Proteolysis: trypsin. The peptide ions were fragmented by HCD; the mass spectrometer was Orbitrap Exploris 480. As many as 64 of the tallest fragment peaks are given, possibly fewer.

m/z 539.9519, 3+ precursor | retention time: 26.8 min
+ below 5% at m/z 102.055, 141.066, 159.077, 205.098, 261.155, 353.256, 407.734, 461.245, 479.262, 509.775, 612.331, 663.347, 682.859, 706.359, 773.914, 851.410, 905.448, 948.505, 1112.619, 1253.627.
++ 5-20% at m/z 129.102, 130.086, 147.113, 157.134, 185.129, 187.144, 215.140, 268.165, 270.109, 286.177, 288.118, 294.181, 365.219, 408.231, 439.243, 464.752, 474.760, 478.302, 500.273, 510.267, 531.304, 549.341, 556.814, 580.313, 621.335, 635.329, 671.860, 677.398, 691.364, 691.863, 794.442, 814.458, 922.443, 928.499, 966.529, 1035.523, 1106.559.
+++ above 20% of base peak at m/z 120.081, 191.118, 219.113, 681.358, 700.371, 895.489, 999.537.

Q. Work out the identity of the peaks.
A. immonium E = 102.055; immonium F = 120.081; y1-H2O = 129.102; y1-NH3 = 130.086; int(GT-H2O) = 141.066; y1 = 147.113; int(IA-CO) = 157.134; int(GT) = 159.077; int(IA) = 185.129; a2 = 191.118; int(FG) = 205.098; b2 = 219.113; int(GTE-H2O) = 270.109; int(GTE) = 288.118; y2 = 294.181; y3 = 365.219; y7^2 = 407.734; y8^2 = 464.752; y4 = 478.302; y9^2 = 500.273; y5 = 549.341; y10^2 = 556.814; y11-H2O^2 = 612.331; y11^2 = 621.335; y12-NH3^2 = 663.347; y12^2 = 671.860; y6 = 677.398; y13-H2O^2 = 691.364; y13-NH3^2 = 691.863; y13^2 = 700.371; y7 = 814.458; y8 = 928.499; y9 = 999.537; y10 = 1112.619; b12 = 1253.627

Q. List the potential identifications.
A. AFGTEIANHQAIAFK [0.99]

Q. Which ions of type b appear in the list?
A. b2 and b12.

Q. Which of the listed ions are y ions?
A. y1, y2, y3, y4, y5, y6, y7, y8, y9, y10, y11, y12 and y13.